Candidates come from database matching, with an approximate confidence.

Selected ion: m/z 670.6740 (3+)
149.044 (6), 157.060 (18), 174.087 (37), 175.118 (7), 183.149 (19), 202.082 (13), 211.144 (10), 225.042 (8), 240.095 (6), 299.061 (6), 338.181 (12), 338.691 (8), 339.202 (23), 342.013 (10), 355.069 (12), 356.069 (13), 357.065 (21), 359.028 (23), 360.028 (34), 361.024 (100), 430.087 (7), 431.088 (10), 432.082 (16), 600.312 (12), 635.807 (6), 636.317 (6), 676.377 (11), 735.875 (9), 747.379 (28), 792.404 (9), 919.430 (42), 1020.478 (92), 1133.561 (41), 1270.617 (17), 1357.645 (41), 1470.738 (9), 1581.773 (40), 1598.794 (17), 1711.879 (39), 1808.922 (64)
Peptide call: NSPLQISHLTGDFYVYR
Estimated confidence: 99%
Elemental formula: C92H136N24O27 | Monoisotopic mass: 2009.0007 Da | Precursor mass error: -0.3 ppm | Matched intensity: 65%
Peak identities:
149.044 6 ?
157.060 18 ?
174.087 37 a2
175.118 7 y1
183.149 19 internal PL-CO
202.082 13 b2
211.144 10 internal PL
225.042 8 ?
240.095 6 ?
299.061 6 ?
338.181 12 y2
338.691 8 ?
339.202 23 internal PLQ
342.013 10 ?
355.069 12 ?
356.069 13 ?
357.065 21 ?
359.028 23 ?
360.028 34 ?
361.024 100 ?
430.087 7 ?
431.088 10 ?
432.082 16 ?
600.312 12 y4
635.807 6 y10++
636.317 6 ?
676.377 11 internal PLQISH
735.875 9 y12++
747.379 28 y5
792.404 9 ?
919.430 42 y7
1020.478 92 y8
1133.561 41 y9
1270.617 17 y10
1357.645 41 y11
1470.738 9 y12
1581.773 40 y13-NH3
1598.794 17 y13
1711.879 39 y14
1808.922 64 y15

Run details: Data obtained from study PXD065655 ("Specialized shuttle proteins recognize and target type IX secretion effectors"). Sample source (organism): Flavobacterium johnsoniae. Sample details: strain: CJ1827 (streptomycin-resistant derivative of ATCC 17061); material: cell lysate; medium: Casitone Yeast Extract (CYE); extract: anti-GFP co-immunoprecipitation after DSSO cross-linking. The proteins underwent trypsin digestion. Instrument of acquisition: Q Exactive Plus. Fragment peaks have been charge-reduced to 1+ wherever their charge could be determined.